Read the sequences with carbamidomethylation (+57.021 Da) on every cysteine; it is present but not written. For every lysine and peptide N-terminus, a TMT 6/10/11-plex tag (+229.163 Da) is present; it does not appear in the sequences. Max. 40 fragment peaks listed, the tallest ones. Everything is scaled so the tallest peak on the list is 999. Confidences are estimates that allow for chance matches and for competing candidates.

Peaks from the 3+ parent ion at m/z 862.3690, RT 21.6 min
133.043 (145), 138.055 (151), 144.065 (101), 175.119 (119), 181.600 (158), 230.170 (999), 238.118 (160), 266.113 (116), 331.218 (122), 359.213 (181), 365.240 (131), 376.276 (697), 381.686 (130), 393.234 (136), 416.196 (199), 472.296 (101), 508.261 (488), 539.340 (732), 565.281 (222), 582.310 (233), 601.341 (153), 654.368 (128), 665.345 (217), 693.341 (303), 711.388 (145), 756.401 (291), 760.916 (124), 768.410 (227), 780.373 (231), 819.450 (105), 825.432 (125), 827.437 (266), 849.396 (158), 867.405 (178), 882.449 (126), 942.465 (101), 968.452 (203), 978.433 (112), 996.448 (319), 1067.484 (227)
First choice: YDGQSSEACSCDGGGGGGDYK
Estimated probability: 99%
Modifications: only the fixed ones
Elemental formula: C98[13C]8H159N27[15N]2O42S2
Monoisotopic mass: 2584.0848 Da
Explained intensity: 69%
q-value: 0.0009
Source protein: Extracellular sulfatase (Sulf2, A0A8I6A3G4)
Location: 615-635
Taxon: Rattus norvegicus
Precursor neutral mass: 2584.085 Da
Residues the ladder does not order: C9-G14
Fragment annotation:
| m/z | ion |
|---|---|
| 133.043 | imm(C(cam)) |
| 230.170 | whole tag |
| 365.240 | a(1) |
| 376.276 | y(1) |
| 393.234 | b(1) |
| 508.261 | b(2) |
| 539.340 | y(2) |
| 565.281 | b(3) |
| 654.368 | y(3) |
| 665.345 | a(4) |
| 693.341 | b(4) |
| 711.388 | y(4) |
| 768.410 | y(5) |
| 780.373 | b(5) |
| 825.432 | y(6) |
| 849.396 | b(6)-H2O |
| 867.405 | b(6) |
| 882.449 | y(7) |
| 968.452 | a(7) |
| 978.433 | b(7)-H2O |
| 996.448 | b(7) |
| 1067.484 | b(8) |

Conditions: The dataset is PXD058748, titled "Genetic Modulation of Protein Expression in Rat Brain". Species sampled: Rattus norvegicus. Experimental condition: material: whole brain. enzyme=trypsin. Recorded with HCD fragmentation (instrument: Orbitrap Fusion).